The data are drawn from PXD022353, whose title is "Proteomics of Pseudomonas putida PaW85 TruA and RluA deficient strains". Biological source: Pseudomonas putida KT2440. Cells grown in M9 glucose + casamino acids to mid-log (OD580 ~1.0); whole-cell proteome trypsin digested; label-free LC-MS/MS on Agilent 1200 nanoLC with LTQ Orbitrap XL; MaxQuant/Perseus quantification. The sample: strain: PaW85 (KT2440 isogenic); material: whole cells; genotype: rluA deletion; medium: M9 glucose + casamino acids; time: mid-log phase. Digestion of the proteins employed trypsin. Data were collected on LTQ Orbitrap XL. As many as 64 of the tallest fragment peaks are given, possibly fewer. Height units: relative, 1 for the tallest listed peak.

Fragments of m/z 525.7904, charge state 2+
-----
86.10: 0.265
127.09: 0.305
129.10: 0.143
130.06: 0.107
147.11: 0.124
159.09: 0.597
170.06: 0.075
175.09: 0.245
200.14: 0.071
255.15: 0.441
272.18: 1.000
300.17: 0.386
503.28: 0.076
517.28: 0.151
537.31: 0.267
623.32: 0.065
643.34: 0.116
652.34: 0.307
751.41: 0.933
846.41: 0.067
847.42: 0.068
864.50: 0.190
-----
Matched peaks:
* 86.10 = imm L/I
* 129.10 = y1-H2O+
* 147.11 = y1+
* 159.09 = imm W
* 272.18 = a2+
* 300.17 = b2+
* 517.28 = prec-NH3++
* 537.31 = y4+
* 652.34 = y5+
* 751.41 = y6+
* 864.50 = y7+
Interpretation: WLVDYARK
Match probability: 0.99
Alternative assignments: none in contention
PTMs: none
Formula: C50H75N13O12
Monoisotopic mass: 1049.5658 Da
Error: +0.4 ppm
Protein match: Small ribosomal subunit protein uS7 (rpsG, Q88QN9)
Position in protein: 103-110
Observed mass: 1049.566 Da